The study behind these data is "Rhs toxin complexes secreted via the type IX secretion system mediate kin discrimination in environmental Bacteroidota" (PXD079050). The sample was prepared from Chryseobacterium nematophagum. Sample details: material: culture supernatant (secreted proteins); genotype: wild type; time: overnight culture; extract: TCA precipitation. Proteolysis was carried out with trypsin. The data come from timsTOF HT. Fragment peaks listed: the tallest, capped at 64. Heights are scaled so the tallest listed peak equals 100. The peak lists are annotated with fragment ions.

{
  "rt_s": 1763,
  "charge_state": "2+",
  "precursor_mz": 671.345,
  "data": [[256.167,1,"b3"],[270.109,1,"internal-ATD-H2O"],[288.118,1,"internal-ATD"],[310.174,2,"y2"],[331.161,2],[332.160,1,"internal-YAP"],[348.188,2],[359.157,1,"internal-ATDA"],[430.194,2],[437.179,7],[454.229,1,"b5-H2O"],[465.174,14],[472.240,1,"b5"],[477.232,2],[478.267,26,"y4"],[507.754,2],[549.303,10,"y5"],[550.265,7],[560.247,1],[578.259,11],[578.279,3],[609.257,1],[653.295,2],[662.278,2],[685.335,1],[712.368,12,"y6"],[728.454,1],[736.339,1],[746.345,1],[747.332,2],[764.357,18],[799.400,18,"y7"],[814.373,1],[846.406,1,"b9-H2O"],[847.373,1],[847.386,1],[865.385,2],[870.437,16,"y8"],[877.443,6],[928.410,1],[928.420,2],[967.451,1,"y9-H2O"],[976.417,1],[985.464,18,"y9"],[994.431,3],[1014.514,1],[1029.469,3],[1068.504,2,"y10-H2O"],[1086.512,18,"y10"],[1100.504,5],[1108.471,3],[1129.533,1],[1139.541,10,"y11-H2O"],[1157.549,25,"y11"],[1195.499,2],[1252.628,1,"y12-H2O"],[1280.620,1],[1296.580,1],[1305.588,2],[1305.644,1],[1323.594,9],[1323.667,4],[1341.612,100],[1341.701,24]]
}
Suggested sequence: AIATDASYAPAYK
Confidence: almost certain, 99%
Alternatives: none
Modified residues: none; Calculated mass: 1340.6612 Da; Intensity explained: 40%; Bond coverage: 9 of 12; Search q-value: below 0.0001; Precursor neutral mass: 1340.675 Da; Order not fixed by the main ion series: A1-I2, P10-A11, Y12-K13